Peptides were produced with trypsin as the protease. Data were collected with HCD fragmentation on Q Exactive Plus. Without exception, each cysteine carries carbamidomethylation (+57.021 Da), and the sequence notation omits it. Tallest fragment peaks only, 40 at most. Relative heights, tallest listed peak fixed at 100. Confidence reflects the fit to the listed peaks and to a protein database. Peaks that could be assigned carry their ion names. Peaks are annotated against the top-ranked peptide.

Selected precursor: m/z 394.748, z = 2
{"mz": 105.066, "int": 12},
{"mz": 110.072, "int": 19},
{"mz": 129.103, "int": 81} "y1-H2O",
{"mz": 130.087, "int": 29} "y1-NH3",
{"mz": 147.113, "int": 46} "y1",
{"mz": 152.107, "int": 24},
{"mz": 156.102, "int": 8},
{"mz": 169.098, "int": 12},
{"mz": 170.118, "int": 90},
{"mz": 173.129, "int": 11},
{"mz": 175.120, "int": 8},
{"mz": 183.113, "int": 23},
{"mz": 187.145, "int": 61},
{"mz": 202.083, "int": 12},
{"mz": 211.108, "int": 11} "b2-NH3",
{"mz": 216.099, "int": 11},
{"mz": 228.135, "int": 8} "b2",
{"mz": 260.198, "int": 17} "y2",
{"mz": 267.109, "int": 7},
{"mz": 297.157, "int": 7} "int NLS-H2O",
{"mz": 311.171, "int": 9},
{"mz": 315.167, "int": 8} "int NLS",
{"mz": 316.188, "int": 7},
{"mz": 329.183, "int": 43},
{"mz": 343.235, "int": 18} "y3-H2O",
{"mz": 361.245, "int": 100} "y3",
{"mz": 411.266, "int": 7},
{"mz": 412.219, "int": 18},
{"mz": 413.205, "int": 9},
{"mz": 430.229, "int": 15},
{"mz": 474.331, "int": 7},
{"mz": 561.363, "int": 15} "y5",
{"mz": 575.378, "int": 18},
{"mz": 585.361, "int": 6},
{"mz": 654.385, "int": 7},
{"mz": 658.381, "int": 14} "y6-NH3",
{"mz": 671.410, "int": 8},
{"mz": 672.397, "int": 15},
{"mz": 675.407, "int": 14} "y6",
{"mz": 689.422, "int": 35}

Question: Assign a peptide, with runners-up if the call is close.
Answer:
1. INLSTLK [85%]

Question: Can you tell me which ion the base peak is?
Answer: The ion y3 gives the peak at m/z 361.245; it corresponds to the last 3 residues (TLK), charge 1+.

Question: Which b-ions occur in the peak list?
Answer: b2.